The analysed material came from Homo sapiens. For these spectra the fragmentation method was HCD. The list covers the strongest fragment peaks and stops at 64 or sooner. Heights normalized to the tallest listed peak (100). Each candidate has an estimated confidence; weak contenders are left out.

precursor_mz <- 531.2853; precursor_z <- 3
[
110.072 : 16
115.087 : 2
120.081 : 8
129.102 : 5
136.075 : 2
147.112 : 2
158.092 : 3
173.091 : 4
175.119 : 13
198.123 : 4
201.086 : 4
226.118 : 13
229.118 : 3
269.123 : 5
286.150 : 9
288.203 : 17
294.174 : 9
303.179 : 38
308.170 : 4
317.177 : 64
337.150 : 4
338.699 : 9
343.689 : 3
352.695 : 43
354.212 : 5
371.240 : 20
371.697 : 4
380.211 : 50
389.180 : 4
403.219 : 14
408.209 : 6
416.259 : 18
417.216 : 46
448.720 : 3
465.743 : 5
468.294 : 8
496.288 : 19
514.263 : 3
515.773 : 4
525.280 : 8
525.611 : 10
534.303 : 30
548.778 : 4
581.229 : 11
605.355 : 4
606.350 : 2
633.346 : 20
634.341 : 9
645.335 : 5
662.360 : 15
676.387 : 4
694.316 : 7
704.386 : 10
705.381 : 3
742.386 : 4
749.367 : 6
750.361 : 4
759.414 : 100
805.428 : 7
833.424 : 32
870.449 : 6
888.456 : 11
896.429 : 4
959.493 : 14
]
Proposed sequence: ERPIHAEPQYPVR (secure)
Mods: none
Precursor error: +4.6 ppm
Bonds covered: 9 of 12
Species: Homo sapiens
Order taken from the database: E1-R2, P3-I4, P11-V12
Identified fragments:
[
110.072 : 16 Imm-H
115.087 : 2 ?
120.081 : 8 ?
129.102 : 5 ?
136.075 : 2 Imm-Y
147.112 : 2 ?
158.092 : 3 y1-NH3
173.091 : 4 int(AE-CO)
175.119 : 13 y1
198.123 : 4 int(PQ-CO)
201.086 : 4 int(AE)
226.118 : 13 int(PQ)
229.118 : 3 ?
269.123 : 5 b2-NH3
286.150 : 9 b2
288.203 : 17 ?
294.174 : 9 ?
303.179 : 38 ?
308.170 : 4 b5-H2O²⁺
317.177 : 64 b5²⁺
337.150 : 4 ?
338.699 : 9 ?
343.689 : 3 b6-H2O²⁺
352.695 : 43 b6²⁺
354.212 : 5 y3-NH3
371.240 : 20 y3
371.697 : 4 y6-NH3²⁺
380.211 : 50 y6²⁺
389.180 : 4 int(PQY)
403.219 : 14 ?
408.209 : 6 b7-H2O²⁺
416.259 : 18 ?
417.216 : 46 b7²⁺
448.720 : 3 ?
465.743 : 5 b8²⁺
468.294 : 8 a4
496.288 : 19 b4
514.263 : 3 ?
515.773 : 4 ?
525.280 : 8 p-H2O³⁺
525.611 : 10 p-NH3³⁺
534.303 : 30 y4
548.778 : 4 y9²⁺
581.229 : 11 ?
605.355 : 4 a5
606.350 : 2 ?
633.346 : 20 b5
634.341 : 9 ?
645.335 : 5 y5-NH3
662.360 : 15 y5
676.387 : 4 a6
694.316 : 7 ?
704.386 : 10 b6
705.381 : 3 ?
742.386 : 4 y6-NH3
749.367 : 6 ?
750.361 : 4 ?
759.414 : 100 y6
805.428 : 7 a7
833.424 : 32 b7
870.449 : 6 y7-H2O
888.456 : 11 y7
896.429 : 4 ?
959.493 : 14 y8
]